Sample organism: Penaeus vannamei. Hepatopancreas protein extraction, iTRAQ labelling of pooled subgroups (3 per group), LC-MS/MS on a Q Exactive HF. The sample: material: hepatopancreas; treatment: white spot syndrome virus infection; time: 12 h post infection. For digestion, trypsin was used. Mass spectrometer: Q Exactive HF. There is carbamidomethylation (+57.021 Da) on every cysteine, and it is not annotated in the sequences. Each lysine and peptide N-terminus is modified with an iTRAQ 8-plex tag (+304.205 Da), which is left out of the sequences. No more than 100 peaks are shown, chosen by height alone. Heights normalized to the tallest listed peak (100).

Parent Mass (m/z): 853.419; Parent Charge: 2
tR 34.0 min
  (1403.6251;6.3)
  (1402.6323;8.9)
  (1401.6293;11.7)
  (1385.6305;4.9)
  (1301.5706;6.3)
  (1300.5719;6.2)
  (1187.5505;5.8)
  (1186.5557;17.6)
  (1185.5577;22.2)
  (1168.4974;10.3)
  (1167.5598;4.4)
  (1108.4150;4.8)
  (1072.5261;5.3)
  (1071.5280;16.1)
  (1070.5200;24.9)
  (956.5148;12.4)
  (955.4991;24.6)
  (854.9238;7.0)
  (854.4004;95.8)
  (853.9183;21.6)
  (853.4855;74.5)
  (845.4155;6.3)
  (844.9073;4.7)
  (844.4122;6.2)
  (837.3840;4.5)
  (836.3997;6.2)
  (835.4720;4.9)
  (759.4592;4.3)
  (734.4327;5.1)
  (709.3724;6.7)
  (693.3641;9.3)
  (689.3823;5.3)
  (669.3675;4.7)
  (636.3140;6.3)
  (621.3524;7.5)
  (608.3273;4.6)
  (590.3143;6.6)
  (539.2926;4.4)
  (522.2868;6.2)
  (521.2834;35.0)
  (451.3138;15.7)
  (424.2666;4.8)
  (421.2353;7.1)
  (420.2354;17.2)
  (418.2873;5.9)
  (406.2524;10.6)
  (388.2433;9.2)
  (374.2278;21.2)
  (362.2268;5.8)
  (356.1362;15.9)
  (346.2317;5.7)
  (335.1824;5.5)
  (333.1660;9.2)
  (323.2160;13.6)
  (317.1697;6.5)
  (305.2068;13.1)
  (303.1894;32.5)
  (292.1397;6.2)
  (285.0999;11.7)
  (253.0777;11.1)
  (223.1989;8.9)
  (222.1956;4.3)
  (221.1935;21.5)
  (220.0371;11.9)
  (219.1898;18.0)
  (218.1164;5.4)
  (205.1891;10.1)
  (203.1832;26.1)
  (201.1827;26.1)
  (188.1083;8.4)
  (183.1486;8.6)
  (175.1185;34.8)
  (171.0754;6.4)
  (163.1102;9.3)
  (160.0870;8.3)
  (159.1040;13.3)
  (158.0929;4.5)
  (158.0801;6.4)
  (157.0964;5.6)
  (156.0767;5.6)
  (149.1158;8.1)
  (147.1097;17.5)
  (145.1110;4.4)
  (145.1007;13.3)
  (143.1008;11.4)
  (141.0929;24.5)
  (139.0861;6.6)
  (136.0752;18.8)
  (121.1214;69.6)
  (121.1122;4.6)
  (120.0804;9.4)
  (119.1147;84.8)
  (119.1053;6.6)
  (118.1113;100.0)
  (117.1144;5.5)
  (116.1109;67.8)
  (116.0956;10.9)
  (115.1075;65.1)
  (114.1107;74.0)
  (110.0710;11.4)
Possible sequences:
#1 TN[Deamidated]N[Deamidated]DYVGYGQLR (prob. 0.99)
Modifications: deamidation on N2 and deamidation on N3
Molecular formula: C67[13C]7H112N19[15N]O26
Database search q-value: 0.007
Precursor neutral mass: 1704.823 Da
Order taken from the database: Y5-V6, G7-L11
Peak assignments:
  118.1113 reporter
  119.1147 reporter
  114.1107 reporter
  121.1214 reporter
  116.1109 reporter
  115.1075 reporter
  521.2834 b2
  175.1185 y1
  1070.5200 y9
  955.4991 y8
  1185.5577 y10
  136.0752 Imm-Y
  1186.5557 y10 13C
  1071.5280 y9 13C
  1401.6293 b10-NH3
  406.2524 b1
  693.3641 y6
  1402.6323 b10-NH3 13C
  119.1053 reporter
  1403.6251 b10-NH3 13C2
  845.4155 precursor-H2O(2+) 13C2
  1301.5706 y11 13C
  636.3140 b3
  1300.5719 y11
  844.4122 precursor-H2O(2+)
  522.2868 b2 13C
  1187.5505 y10 13C2
  117.1144 reporter
  1072.5261 y9 13C2
  844.9073 precursor-H2O(2+) 13C
  608.3273 a3
  121.1122 reporter
  158.0929 y1-NH3
  1167.5598 y10-H2O